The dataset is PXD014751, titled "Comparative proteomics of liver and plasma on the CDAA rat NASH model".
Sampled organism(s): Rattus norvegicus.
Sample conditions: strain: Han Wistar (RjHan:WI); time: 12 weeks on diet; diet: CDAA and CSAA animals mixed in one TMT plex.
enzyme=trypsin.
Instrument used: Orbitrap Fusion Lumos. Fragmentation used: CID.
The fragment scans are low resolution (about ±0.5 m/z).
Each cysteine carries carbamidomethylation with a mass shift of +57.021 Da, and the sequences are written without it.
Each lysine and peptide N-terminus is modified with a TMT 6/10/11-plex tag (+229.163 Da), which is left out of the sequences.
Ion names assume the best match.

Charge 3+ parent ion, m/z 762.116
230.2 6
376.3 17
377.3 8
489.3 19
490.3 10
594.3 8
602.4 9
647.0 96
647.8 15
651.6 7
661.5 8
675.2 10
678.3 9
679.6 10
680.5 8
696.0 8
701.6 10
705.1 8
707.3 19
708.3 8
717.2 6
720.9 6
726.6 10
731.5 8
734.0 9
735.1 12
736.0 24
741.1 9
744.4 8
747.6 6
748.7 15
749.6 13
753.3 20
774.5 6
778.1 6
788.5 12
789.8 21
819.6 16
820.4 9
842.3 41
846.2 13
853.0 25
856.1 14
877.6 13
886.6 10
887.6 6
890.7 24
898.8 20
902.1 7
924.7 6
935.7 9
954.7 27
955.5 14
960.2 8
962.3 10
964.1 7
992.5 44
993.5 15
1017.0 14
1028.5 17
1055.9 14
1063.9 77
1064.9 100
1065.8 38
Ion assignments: 376.3 y1, 489.3 y2, 602.4 y3, 731.5 y4, 788.5 y5, 935.7 y6, 647.0 y7^2, 789.8 y10^2, 846.2 y11^2, 954.7 y13^2, 594.3 b3, 707.3 b4, 877.6 b6, 992.5 b7, 842.3 b11^2, 898.8 b12^2, 708.3 b4 iso1, 993.5 b7 iso1
ID: FGCIGIDKFGEILK
Chance of being right: 0.99
Mods: only the fixed ones
Backbone bonds with an ion: 11 of 13
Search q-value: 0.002
Source protein: Adenosine kinase (Adk, Q64640)
Neutral mass: 2283.326 Da
Order not shown by the fragments: G2-C3, G5-I6